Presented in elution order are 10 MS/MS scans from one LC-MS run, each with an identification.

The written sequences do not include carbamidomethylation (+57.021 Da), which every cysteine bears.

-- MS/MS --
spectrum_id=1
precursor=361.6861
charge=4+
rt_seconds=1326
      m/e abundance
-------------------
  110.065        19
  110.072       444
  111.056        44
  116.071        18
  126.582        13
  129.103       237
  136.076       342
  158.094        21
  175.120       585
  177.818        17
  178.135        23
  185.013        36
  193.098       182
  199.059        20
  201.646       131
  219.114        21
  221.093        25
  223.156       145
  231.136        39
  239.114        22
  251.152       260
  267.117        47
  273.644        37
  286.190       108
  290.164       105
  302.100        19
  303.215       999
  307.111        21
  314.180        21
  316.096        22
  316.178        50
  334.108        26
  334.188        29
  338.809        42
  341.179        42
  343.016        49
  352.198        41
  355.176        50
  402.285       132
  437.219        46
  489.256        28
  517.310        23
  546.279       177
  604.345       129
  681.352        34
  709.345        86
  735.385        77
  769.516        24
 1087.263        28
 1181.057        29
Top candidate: HLTHGYMSDVKR
Conf.: high, 99%
Peak annotations:
m/z 110.072: H immonium
m/z 136.076: Y immonium
m/z 158.094: y1-NH3
m/z 175.120: y1
m/z 193.098: GY-CO internal
m/z 201.646: y3++
m/z 221.093: GY internal
m/z 223.156: a2
m/z 239.114: TH internal
m/z 251.152: b2
m/z 273.644: b5++
m/z 286.190: y2-NH3
m/z 303.215: y2
m/z 316.096: MSD-H2O internal
m/z 334.108: MSD internal
m/z 334.188: b3-H2O
m/z 352.198: b3
m/z 355.176: b6++
m/z 402.285: y3
m/z 489.256: b4
m/z 517.310: y4
m/z 546.279: b5
m/z 604.345: y5
m/z 681.352: a6
m/z 709.345: b6
m/z 735.385: y6

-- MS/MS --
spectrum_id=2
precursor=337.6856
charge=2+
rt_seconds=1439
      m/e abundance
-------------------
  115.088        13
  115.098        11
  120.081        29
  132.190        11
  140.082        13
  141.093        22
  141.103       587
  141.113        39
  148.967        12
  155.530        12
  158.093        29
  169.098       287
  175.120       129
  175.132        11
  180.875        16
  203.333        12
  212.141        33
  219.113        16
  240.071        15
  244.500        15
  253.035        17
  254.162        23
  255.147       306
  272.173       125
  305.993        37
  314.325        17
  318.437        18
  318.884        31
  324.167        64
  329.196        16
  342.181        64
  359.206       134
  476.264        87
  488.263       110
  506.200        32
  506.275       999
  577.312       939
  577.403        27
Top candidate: PAFSPR
Conf.: high, 99%
Peak annotations:
m/z 120.081: F immonium
m/z 141.103: a2
m/z 158.093: y1-NH3
m/z 169.098: b2
m/z 175.120: y1
m/z 219.113: AF internal
m/z 254.162: y2-H2O
m/z 255.147: y2-NH3
m/z 272.173: y2
m/z 342.181: y3-NH3
m/z 359.206: y3
m/z 488.263: y4-H2O
m/z 506.275: y4
m/z 577.312: y5

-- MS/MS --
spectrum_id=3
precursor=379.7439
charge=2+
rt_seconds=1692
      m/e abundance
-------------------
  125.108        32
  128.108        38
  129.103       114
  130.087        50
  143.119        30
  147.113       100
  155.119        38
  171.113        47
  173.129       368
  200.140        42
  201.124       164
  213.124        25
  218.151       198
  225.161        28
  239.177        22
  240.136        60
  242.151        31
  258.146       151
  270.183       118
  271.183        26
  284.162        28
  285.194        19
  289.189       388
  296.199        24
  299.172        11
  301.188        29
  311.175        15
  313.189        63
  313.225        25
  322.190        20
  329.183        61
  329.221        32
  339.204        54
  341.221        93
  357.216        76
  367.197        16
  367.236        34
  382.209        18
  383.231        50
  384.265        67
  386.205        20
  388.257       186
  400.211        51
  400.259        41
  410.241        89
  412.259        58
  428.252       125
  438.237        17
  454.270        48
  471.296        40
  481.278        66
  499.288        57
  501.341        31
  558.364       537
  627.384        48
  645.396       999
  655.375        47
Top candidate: ISGLVAAK
Conf.: high, 99%
Peak annotations:
m/z 129.103: y1-H2O
m/z 130.087: y1-NH3
m/z 143.119: GL-CO internal
m/z 147.113: y1
m/z 171.113: GL internal
m/z 173.129: a2
m/z 200.140: y2-H2O
m/z 201.124: b2
m/z 218.151: y2
m/z 240.136: b3-H2O
m/z 242.151: VAA internal
m/z 258.146: b3
m/z 270.183: GLV internal
m/z 289.189: y3
m/z 341.221: GLVA internal
m/z 357.216: SGLV internal
m/z 388.257: y4
m/z 501.341: y5
m/z 558.364: y6
m/z 627.384: y7-H2O
m/z 645.396: y7

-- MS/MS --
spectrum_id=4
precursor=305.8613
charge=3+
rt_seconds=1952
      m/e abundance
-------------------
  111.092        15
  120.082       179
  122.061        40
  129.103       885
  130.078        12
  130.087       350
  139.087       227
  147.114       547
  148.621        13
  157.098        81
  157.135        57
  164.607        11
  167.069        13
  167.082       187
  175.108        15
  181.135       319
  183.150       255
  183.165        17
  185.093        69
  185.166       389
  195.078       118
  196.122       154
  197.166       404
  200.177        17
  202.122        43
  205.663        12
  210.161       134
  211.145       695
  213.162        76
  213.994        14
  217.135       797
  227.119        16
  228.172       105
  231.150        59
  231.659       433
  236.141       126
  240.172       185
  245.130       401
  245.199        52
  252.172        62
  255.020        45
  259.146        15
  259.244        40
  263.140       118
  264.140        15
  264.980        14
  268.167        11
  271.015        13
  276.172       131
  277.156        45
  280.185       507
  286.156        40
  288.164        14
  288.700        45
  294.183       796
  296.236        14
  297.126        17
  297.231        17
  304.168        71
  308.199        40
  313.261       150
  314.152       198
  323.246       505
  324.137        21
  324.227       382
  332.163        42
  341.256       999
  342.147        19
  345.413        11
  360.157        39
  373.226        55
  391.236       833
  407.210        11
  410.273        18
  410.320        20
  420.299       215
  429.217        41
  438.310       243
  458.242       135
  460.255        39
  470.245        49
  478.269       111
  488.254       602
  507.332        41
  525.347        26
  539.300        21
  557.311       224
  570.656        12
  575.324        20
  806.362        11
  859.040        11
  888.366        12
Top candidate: KVIPSPFK
Conf.: high, 99%
Peak annotations:
m/z 120.082: F immonium
m/z 129.103: y1-H2O
m/z 130.087: y1-NH3
m/z 147.114: y1
m/z 157.098: PS-CO internal
m/z 167.082: PS-H2O internal
m/z 185.093: PS internal
m/z 185.166: VI-CO internal
m/z 196.122: y3++
m/z 200.177: a2
m/z 210.161: b2-H2O
m/z 211.145: b2-NH3
m/z 213.162: VI internal
m/z 217.135: PF-CO internal
m/z 228.172: b2
m/z 245.130: PF internal
m/z 276.172: y2-H2O
m/z 277.156: y2-NH3
m/z 288.164: y5++
m/z 294.183: y2
m/z 313.261: a3
m/z 314.152: SPF-H2O internal
m/z 323.246: b3-H2O
m/z 324.227: b3-NH3
m/z 332.163: SPF internal
m/z 341.256: b3
m/z 373.226: y3-H2O
m/z 391.236: y3
m/z 420.299: b4-H2O
m/z 429.217: PSPF internal
m/z 438.310: b4
m/z 460.255: y4-H2O
m/z 478.269: y4
m/z 507.332: b5-H2O
m/z 525.347: b5
m/z 557.311: y5-H2O
m/z 575.324: y5

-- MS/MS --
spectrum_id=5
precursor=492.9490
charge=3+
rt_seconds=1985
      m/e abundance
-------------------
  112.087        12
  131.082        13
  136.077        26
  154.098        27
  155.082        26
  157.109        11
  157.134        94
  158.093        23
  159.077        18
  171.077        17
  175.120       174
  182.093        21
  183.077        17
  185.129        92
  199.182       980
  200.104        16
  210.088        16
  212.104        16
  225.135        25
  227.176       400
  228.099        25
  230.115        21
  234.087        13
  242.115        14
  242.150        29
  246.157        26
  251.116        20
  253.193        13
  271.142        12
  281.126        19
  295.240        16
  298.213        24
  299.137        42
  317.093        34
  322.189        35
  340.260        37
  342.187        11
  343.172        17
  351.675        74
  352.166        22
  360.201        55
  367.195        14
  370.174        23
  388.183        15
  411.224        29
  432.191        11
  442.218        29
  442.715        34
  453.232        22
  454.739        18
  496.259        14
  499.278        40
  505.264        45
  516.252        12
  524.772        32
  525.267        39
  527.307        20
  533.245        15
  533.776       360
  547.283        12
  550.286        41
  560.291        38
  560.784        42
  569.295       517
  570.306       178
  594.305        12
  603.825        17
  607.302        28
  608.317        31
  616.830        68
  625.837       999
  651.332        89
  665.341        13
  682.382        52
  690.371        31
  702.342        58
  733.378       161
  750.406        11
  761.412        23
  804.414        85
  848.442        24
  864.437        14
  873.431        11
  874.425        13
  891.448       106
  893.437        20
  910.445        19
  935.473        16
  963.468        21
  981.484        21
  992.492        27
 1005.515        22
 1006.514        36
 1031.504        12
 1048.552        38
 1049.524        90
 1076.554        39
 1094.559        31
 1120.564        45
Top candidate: LIIAGTSAYARLID
Conf.: fairly high, 90%
Peak annotations:
m/z 112.087: R-NH3 immonium
m/z 131.082: GT-CO internal
m/z 136.077: Y immonium
m/z 159.077: GT internal
m/z 199.182: a2
m/z 227.176: b2
m/z 242.150: IAG internal
m/z 340.260: b3
m/z 367.195: y6-NH3++
m/z 411.224: y7++
m/z 454.739: y8++
m/z 496.259: y9-H2O++
m/z 499.278: y4-NH3
m/z 505.264: y9++
m/z 524.772: y10-H2O++
m/z 525.267: y10-NH3++
m/z 533.776: y10++
m/z 560.291: y11-H2O++
m/z 560.784: y11-NH3++
m/z 569.295: y11++
m/z 616.830: y12-H2O++
m/z 625.837: y12++
m/z 682.382: y13++
m/z 733.378: y6-NH3
m/z 750.406: y6
m/z 804.414: y7-NH3
m/z 891.448: y8-NH3
m/z 992.492: y9-NH3
m/z 1048.552: y10-H2O
m/z 1049.524: y10-NH3
m/z 1120.564: y11-NH3

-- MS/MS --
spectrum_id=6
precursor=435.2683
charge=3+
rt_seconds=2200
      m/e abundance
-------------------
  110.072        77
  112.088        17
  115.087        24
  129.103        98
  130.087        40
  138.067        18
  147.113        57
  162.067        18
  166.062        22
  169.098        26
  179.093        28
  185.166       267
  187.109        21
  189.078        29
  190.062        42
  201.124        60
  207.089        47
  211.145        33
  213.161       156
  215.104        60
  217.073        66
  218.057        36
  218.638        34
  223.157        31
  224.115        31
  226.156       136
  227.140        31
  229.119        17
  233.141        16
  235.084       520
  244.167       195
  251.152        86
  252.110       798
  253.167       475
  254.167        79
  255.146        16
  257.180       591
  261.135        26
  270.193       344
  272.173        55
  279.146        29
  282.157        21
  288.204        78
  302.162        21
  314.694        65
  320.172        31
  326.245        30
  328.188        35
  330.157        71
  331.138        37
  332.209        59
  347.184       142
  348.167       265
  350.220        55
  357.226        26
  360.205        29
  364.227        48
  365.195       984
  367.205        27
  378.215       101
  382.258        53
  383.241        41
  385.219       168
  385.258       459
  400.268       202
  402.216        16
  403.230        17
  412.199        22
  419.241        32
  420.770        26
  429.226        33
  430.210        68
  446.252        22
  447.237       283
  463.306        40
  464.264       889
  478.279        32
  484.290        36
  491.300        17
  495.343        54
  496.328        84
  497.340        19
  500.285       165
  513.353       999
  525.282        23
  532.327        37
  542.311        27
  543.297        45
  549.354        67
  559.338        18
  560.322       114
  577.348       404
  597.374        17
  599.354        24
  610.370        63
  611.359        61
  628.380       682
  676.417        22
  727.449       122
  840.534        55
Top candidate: NHLVLVDLRPK
Conf.: high, 99%
Peak annotations:
m/z 110.072: H immonium
m/z 112.088: R-NH3 immonium
m/z 129.103: y1-H2O
m/z 130.087: y1-NH3
m/z 147.113: y1
m/z 185.166: LV-CO internal
m/z 187.109: VD-CO internal
m/z 201.124: DL-CO internal
m/z 213.161: LV internal
m/z 215.104: VD internal
m/z 223.157: HL-CO internal
m/z 224.115: a2
m/z 226.156: y2-H2O
m/z 227.140: y2-NH3
m/z 229.119: DL internal
m/z 235.084: b2-NH3
m/z 244.167: y2
m/z 251.152: HL internal
m/z 252.110: b2
m/z 257.180: y4++
m/z 270.193: LR internal
m/z 314.694: y5++
m/z 326.245: LVL internal
m/z 328.188: LVD internal
m/z 347.184: b3-H2O
m/z 348.167: b3-NH3
m/z 350.220: HLV internal
m/z 364.227: y6++
m/z 365.195: b3
m/z 382.258: y3-H2O
m/z 383.241: y3-NH3
m/z 385.219: DLR internal
m/z 400.268: y3
m/z 420.770: y7++
m/z 446.252: b4-H2O
m/z 447.237: b4-NH3
m/z 463.306: HLVL internal
m/z 464.264: b4
m/z 484.290: VDLR internal
m/z 495.343: y4-H2O
m/z 496.328: y4-NH3
m/z 513.353: y4
m/z 549.354: a5
m/z 559.338: b5-H2O
m/z 560.322: b5-NH3
m/z 577.348: b5
m/z 610.370: y5-H2O
m/z 611.359: y5-NH3
m/z 628.380: y5
m/z 676.417: b6
m/z 727.449: y6
m/z 840.534: y7

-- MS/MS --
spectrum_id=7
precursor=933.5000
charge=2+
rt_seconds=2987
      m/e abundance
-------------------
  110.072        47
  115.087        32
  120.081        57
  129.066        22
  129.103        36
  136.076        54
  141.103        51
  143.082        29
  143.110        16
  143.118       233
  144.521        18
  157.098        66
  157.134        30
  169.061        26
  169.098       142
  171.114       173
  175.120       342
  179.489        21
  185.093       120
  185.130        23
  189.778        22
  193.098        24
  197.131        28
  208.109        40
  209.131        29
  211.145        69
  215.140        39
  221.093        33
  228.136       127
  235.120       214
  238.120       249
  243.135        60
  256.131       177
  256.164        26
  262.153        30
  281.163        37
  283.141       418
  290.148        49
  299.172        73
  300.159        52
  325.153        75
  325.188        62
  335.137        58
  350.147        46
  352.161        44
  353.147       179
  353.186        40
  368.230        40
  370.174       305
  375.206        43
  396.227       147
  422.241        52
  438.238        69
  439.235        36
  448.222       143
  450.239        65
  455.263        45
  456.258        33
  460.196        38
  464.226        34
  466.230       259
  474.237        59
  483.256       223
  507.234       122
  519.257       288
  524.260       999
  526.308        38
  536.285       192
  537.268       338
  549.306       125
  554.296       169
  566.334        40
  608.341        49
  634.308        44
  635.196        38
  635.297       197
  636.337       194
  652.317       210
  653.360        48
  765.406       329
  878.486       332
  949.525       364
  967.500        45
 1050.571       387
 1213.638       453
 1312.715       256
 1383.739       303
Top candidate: SPANLAVYTALLQPHDR
Conf.: high, 99%
Peak annotations:
m/z 110.072: H immonium
m/z 136.076: Y immonium
m/z 141.103: PA-CO internal
m/z 143.118: AV-CO internal
m/z 157.098: a2
m/z 157.134: LA-CO internal
m/z 169.098: PA internal
m/z 171.114: AV internal
m/z 175.120: y1
m/z 185.093: b2
m/z 185.130: LA internal
m/z 228.136: a3
m/z 235.120: PH internal
m/z 238.120: b3-H2O
m/z 256.131: b3
m/z 283.141: PAN internal
m/z 290.148: y2
m/z 299.172: ANL internal
m/z 350.147: PHD internal
m/z 352.161: b4-H2O
m/z 353.147: b4-NH3
m/z 370.174: b4
m/z 396.227: PANL internal
m/z 455.263: a5
m/z 466.230: b5-NH3
m/z 483.256: b5
m/z 507.234: y4-NH3
m/z 524.260: y4
m/z 536.285: b6-H2O
m/z 537.268: b6-NH3
m/z 554.296: b6
m/z 566.334: PANLAV internal
m/z 634.308: y5-H2O
m/z 635.297: y5-NH3
m/z 636.337: b7-NH3
m/z 652.317: y5
m/z 653.360: b7
m/z 765.406: y6
m/z 878.486: y7
m/z 949.525: y8
m/z 1050.571: y9
m/z 1213.638: y10
m/z 1312.715: y11
m/z 1383.739: y12

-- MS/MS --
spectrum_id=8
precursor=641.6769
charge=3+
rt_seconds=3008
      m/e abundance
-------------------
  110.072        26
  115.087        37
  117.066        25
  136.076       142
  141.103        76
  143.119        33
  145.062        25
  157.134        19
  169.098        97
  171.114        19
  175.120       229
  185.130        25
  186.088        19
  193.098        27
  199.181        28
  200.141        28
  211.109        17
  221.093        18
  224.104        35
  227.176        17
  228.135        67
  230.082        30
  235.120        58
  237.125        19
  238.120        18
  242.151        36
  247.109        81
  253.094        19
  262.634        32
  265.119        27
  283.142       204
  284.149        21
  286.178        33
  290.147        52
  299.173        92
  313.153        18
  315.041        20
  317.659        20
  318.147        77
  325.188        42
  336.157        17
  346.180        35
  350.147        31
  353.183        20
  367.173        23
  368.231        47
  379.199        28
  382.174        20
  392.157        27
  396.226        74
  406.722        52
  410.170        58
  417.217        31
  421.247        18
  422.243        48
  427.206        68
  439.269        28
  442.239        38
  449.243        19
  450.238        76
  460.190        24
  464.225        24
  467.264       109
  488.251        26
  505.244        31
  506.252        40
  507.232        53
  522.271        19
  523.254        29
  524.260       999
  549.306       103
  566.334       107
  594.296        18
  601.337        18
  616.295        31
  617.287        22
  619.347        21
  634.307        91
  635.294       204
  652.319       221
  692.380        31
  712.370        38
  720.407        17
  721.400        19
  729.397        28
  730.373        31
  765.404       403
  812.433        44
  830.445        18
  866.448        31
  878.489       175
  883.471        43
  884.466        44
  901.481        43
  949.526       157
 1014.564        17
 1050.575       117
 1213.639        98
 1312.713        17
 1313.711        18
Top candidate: GSPANLAVYTALLQPHDR
Conf.: high, 99%
Peak annotations:
m/z 110.072: H immonium
m/z 117.066: a2
m/z 136.076: Y immonium
m/z 141.103: PA-CO internal
m/z 143.119: AV-CO internal
m/z 145.062: b2
m/z 157.134: LA-CO internal
m/z 169.098: PA internal
m/z 171.114: AV internal
m/z 175.120: y1
m/z 185.130: LA internal
m/z 186.088: AN internal
m/z 199.181: LL-CO internal
m/z 200.141: NL-CO internal
m/z 224.104: b3-H2O
m/z 227.176: LL internal
m/z 228.135: NL internal
m/z 235.120: PH internal
m/z 237.125: YT-CO internal
m/z 242.151: LQ internal
m/z 247.109: YT-H2O internal
m/z 253.094: HD internal
m/z 262.634: y4++
m/z 265.119: YT internal
m/z 283.142: PAN internal
m/z 286.178: TAL internal
m/z 290.147: y2
m/z 299.173: ANL internal
m/z 313.153: b4
m/z 317.659: y5-H2O++
m/z 318.147: y5-NH3++
m/z 336.157: YTA internal
m/z 350.147: PHD internal
m/z 396.226: PANL internal
m/z 410.170: b5-NH3
m/z 427.206: y3
m/z 449.243: YTAL internal
m/z 467.264: PANLA internal
m/z 506.252: y4-H2O
m/z 507.232: y4-NH3
m/z 522.271: b6-H2O
m/z 523.254: b6-NH3
m/z 524.260: y4
m/z 566.334: PANLAV internal
m/z 594.296: b7-NH3
m/z 634.307: y5-H2O
m/z 635.294: y5-NH3
m/z 652.319: y5
m/z 692.380: y12++
m/z 765.404: y6
m/z 866.448: b17-NH3++
m/z 878.489: y7
m/z 949.526: y8
m/z 1050.575: y9
m/z 1213.639: y10
m/z 1312.713: y11
m/z 1313.711: y11 isotope

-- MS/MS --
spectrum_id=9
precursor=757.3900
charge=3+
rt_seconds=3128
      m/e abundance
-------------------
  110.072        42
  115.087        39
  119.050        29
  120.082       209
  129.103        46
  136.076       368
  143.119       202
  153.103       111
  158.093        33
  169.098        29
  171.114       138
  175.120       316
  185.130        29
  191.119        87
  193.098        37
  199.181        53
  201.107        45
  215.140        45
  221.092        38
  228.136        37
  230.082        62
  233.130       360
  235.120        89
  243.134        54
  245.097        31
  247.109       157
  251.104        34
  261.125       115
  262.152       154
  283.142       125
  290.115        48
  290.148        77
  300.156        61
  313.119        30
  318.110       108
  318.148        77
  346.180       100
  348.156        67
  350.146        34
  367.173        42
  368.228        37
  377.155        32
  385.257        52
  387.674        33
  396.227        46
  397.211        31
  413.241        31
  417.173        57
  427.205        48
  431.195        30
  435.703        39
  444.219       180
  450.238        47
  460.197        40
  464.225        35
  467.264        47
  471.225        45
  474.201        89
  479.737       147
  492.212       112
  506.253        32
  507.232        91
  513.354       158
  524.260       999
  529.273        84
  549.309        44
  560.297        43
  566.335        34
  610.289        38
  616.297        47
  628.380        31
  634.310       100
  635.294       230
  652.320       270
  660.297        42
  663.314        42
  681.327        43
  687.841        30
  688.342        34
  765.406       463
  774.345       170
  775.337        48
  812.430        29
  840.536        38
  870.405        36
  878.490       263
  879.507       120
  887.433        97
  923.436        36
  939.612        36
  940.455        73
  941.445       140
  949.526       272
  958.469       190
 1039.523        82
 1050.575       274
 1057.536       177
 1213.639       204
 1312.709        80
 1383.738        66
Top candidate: PYSGSPANLAVYTALLQPHDR
Conf.: high, 99%
Peak annotations:
m/z 110.072: H immonium
m/z 136.076: Y immonium
m/z 143.119: AV-CO internal
m/z 158.093: y1-NH3
m/z 169.098: PA internal
m/z 171.114: AV internal
m/z 175.120: y1
m/z 185.130: LA internal
m/z 228.136: NL internal
m/z 233.130: a2
m/z 235.120: PH internal
m/z 251.104: YS internal
m/z 261.125: b2
m/z 283.142: PAN internal
m/z 290.148: y2
m/z 318.148: y5-NH3++
m/z 348.156: b3
m/z 350.146: PHD internal
m/z 396.227: PANL internal
m/z 427.205: y3
m/z 467.264: PANLA internal
m/z 474.201: b5-H2O
m/z 492.212: b5
m/z 506.253: y4-H2O
m/z 507.232: y4-NH3
m/z 524.260: y4
m/z 566.335: PANLAV internal
m/z 634.310: y5-H2O
m/z 635.294: y5-NH3
m/z 652.320: y5
m/z 660.297: b7
m/z 765.406: y6
m/z 774.345: b8
m/z 870.405: b9-NH3
m/z 878.490: y7
m/z 887.433: b9
m/z 940.455: b10-H2O
m/z 941.445: b10-NH3
m/z 949.526: y8
m/z 958.469: b10
m/z 1039.523: b11-H2O
m/z 1050.575: y9
m/z 1057.536: b11
m/z 1213.639: y10
m/z 1312.709: y11
m/z 1383.738: y12

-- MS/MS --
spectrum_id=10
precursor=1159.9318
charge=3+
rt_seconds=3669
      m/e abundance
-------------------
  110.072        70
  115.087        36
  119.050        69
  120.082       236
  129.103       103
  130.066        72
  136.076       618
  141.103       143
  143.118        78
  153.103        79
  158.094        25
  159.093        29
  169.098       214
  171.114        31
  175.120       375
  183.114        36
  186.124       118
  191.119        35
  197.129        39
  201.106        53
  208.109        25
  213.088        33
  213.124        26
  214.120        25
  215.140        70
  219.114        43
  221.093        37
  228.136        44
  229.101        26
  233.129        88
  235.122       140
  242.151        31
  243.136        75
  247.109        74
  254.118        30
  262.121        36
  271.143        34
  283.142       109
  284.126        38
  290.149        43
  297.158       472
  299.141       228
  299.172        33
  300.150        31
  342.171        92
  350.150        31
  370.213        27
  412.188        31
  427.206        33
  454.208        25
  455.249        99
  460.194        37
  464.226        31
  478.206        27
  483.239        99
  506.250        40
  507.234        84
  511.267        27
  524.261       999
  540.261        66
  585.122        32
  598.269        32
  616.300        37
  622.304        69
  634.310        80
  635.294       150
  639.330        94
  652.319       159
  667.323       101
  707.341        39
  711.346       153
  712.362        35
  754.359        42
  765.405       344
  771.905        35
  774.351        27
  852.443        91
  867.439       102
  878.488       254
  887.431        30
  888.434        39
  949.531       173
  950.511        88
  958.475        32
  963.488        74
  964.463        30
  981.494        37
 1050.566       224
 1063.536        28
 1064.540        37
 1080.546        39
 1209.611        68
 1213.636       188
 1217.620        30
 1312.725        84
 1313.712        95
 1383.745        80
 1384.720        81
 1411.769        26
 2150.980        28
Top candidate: LDPAQWGVNVQPYSGSPANLAVYTALLQPHDR
Conf.: high, 99%
Peak annotations:
m/z 110.072: H immonium
m/z 136.076: Y immonium
m/z 141.103: PA-CO internal
m/z 143.118: AV-CO internal
m/z 158.094: y1-NH3
m/z 159.093: W immonium
m/z 169.098: PA internal
m/z 171.114: AV internal
m/z 175.120: y1
m/z 186.124: VN-CO internal
m/z 213.088: DP internal
m/z 214.120: VN internal
m/z 228.136: VQ internal
m/z 235.122: PH internal
m/z 242.151: LQ internal
m/z 254.118: y4-NH3++
m/z 271.143: GVN internal
m/z 283.142: PAN internal
m/z 284.126: DPA internal
m/z 290.149: y2
m/z 297.158: PAQ internal
m/z 299.172: ANL internal
m/z 350.150: PHD internal
m/z 370.213: GVNV internal
m/z 427.206: y3
m/z 478.206: QPHD internal
m/z 483.239: PAQW internal
m/z 506.250: y4-H2O
m/z 507.234: y4-NH3
m/z 524.261: y4
m/z 540.261: PAQWG internal
m/z 634.310: y5-H2O
m/z 635.294: y5-NH3
m/z 639.330: PAQWGV internal
m/z 652.319: y5
m/z 711.346: b6
m/z 765.405: y6
m/z 867.439: b8
m/z 878.488: y7
m/z 949.531: y8
m/z 964.463: b9-NH3
m/z 981.494: b9
m/z 1050.566: y9
m/z 1063.536: b10-NH3
m/z 1080.546: b10
m/z 1213.636: y10
m/z 1383.745: y12

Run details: The biological source of the sample is Homo sapiens. These are HCD spectra.